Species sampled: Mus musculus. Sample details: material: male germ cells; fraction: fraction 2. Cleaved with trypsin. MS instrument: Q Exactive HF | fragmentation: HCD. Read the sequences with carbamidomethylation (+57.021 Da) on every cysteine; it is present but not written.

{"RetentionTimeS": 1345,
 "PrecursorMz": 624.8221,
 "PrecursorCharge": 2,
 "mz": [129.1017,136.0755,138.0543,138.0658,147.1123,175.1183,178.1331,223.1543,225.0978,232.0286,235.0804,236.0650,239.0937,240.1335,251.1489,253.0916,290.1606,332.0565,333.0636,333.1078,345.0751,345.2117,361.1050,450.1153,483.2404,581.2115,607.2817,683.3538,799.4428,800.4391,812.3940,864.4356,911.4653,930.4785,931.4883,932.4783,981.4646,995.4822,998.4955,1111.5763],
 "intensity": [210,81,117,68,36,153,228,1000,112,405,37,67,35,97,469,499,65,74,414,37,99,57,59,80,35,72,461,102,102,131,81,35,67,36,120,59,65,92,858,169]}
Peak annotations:
| m/z | ion |
|---|---|
| 175.12 | y1 +R |
| 483.24 | y4 +HGN |
| 683.35 | y6 +SL |
| 812.39 | y7 +E |
| 911.47 | y8 +V |
| 998.50 | y9 +S |
| 1111.58 | y10 +I |
| 251.15 | b2 +HI |
| 981.46 | y9-NH3 |
| 223.15 | a2 |
Possible peptides:
#1 HISVESLHGNR - confident
Chemical formula: C52H85N19O17; Error: -5.9 ppm; Intensity explained: 43%; Cleavages seen: 7 of 10; From protein: RNA helicase (Ddx43, D3Z6P9); Location: 509-519